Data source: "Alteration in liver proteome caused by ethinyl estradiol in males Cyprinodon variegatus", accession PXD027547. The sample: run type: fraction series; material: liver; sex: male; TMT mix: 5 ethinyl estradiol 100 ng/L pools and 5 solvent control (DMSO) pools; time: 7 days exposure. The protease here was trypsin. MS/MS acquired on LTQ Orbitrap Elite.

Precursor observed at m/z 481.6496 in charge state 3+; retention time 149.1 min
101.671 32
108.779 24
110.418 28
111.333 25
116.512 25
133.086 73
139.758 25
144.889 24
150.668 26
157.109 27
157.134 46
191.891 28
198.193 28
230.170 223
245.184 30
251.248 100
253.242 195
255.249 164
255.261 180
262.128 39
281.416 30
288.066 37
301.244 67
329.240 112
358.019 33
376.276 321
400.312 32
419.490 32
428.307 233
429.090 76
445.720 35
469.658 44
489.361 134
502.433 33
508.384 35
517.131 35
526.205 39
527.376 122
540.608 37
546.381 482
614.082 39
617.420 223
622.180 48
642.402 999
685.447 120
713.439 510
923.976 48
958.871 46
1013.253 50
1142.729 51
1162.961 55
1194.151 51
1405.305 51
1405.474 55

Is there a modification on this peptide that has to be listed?
Yep: a TMT 6/10/11-plex tag on the N-terminus and a TMT 6/10/11-plex tag on K10.

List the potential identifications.
[+229.1629]-VVVDALAGLK[+229.1629]
Assignment confidence: firm
Also possible: -

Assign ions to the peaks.
- 642.402: b4
- 713.439: b5
- 546.381: y3
- 376.276: y1
- 428.307: b2
- 617.420: y4
- 230.170: tag ion
- 489.361: y2
- 527.376: b3
- 685.447: a5
- 329.240: b1
- 301.244: a1
- 400.312: a2
- 245.184: y2++

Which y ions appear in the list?
y1, y2, y3 and y4.

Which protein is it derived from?
Creatine kinase U-type, mitochondrial (A0A3Q2DYS4), residues 189 to 198.

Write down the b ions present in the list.
b1, b2, b3, b4 and b5.

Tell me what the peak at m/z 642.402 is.
At m/z 642.402: b4, corresponding to the first 4 residues (VVVD), charge 1+.